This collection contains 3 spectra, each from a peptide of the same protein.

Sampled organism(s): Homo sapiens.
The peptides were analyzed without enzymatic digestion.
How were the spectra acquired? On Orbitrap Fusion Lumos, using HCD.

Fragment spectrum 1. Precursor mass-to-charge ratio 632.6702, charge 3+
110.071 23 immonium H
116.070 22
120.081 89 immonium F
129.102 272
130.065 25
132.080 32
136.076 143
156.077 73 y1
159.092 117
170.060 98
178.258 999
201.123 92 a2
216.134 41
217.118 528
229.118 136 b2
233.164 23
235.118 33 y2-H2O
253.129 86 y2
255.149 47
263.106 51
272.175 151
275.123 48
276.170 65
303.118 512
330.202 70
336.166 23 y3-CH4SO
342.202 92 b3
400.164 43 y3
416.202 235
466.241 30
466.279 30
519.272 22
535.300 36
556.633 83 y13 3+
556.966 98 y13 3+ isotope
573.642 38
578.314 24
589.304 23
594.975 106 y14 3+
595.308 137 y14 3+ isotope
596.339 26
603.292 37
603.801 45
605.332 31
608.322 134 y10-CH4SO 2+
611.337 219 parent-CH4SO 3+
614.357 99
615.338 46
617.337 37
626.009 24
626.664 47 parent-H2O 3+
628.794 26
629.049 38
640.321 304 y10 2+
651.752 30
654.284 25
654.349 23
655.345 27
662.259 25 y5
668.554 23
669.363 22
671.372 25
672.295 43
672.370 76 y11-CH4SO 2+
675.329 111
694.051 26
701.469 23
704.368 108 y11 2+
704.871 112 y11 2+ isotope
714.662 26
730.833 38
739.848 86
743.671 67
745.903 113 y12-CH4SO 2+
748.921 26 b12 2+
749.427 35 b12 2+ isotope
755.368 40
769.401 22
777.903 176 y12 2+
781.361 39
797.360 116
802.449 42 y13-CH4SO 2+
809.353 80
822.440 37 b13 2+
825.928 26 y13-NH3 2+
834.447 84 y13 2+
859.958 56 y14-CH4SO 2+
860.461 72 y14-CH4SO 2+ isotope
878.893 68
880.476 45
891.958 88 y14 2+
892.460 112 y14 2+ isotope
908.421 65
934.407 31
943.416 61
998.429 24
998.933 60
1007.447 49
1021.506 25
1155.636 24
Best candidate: IDIFKPVRKHFDM(+15.99)PH
Reliability: 0.99

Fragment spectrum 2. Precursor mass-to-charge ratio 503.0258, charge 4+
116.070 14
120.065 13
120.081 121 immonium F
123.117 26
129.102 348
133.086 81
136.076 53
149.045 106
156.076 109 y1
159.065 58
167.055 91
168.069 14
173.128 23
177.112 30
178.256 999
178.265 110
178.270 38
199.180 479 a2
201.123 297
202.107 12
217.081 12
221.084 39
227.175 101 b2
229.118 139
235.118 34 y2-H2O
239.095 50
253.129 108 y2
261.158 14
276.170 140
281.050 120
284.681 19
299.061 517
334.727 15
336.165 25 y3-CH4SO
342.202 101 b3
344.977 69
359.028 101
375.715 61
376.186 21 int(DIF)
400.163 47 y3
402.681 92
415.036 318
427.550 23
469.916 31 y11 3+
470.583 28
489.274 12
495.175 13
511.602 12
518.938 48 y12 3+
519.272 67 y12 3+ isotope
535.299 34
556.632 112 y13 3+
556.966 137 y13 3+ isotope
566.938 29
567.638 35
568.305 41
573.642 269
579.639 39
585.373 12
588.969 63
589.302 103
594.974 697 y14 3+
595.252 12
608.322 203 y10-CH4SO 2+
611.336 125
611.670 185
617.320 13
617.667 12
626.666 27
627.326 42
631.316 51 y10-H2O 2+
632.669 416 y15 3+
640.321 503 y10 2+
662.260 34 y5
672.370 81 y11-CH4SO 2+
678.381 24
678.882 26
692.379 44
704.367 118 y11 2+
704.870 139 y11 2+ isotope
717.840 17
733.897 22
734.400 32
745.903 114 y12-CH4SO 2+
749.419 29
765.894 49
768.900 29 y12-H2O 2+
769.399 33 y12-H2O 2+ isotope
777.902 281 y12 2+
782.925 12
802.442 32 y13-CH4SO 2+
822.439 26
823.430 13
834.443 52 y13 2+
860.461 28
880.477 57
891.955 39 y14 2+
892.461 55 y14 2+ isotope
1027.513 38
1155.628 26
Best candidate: IIDIFKPVRKHFDM(+15.99)PH
Reliability: 0.99

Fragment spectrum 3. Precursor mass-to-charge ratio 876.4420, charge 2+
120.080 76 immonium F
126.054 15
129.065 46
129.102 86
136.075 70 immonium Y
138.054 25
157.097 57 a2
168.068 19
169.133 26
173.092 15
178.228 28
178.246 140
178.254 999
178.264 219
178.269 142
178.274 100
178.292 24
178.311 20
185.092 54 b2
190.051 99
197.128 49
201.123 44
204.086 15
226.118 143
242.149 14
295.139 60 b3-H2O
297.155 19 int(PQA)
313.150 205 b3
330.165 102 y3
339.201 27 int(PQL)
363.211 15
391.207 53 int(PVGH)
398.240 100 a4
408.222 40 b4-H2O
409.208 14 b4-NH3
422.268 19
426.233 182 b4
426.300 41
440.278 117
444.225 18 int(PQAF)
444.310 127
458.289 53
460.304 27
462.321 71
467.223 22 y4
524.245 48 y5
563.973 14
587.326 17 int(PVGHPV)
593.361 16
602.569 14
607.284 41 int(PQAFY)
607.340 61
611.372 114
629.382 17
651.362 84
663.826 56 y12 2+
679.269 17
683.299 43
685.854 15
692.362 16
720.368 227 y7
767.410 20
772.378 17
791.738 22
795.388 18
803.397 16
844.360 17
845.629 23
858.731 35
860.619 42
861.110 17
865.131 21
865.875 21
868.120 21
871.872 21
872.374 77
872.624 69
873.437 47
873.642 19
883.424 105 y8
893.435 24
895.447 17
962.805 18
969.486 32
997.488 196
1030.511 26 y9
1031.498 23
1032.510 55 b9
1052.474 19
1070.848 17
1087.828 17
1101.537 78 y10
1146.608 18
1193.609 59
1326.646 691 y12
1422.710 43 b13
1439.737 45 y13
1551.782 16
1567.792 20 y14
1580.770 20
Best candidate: SPQLPQAFYPVGHPVD
Reliability: 0.99

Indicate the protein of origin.
Peptidyl-glycine alpha-amidating monooxygenase (PAM, P19021).

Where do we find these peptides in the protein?
SPQLPQAFYPVGHPVD (262-277), IIDIFKPVRKHFDMPH (768-783), IDIFKPVRKHFDMPH (769-783).

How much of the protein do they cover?
Sequence coverage: 32/973 residues, 3%.